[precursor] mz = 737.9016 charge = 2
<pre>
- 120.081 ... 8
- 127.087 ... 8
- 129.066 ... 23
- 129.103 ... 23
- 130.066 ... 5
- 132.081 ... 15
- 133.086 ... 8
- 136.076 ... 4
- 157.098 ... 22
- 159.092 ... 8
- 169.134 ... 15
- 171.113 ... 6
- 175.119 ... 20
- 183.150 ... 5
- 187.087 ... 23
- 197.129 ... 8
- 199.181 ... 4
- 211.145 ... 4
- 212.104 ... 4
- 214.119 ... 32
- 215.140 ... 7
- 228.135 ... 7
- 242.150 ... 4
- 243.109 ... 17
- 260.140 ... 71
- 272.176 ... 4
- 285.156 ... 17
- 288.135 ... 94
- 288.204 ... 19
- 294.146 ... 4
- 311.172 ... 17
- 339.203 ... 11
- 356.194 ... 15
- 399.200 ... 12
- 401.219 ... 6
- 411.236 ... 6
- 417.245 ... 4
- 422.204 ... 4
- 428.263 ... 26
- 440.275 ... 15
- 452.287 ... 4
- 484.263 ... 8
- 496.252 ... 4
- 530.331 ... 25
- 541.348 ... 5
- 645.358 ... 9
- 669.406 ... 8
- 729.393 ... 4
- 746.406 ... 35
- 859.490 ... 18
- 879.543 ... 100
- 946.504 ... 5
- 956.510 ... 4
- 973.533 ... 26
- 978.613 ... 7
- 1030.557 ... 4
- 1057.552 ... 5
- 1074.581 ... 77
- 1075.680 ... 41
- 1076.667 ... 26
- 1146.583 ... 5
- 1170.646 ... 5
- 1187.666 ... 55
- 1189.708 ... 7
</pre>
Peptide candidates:
1) TWITNLTDLELR, probability 99%
Mods: none
Elemental formula: C66H107N17O21
Theoretical neutral mass: 1473.7827 Da
Share of listed intensity explained: 47%
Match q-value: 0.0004
Source protein: SWIM-type domain-containing protein (NITINOP_0885, A0A0S4KU10)
Location: 178-189
Measured neutral mass: 1473.789 Da
Order not shown by the fragments: T1-W2
Labelled peaks: 175.12 [y1], 288.20 [y2], 417.25 [y3], 530.33 [y4], 645.36 [y5], 746.41 [y6], 859.49 [y7], 973.53 [y8], 1074.58 [y9], 1187.67 [y10], 288.14 [b2], 401.22 [b3], 729.39 [b6], 956.51 [y8-NH3], 1057.55 [y9-NH3], 1170.65 [y10-NH3], 260.14 [a2], 197.13 [internal IT-H2O], 215.14 [internal IT], 228.14 [internal NL], 159.09 [imm. W]

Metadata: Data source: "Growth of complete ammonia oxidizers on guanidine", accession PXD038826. organism=Candidatus Nitrospira inopinata. Enzyme used for proteolysis: trypsin. The instrument was Q Exactive HF, and the fragmentation method was HCD.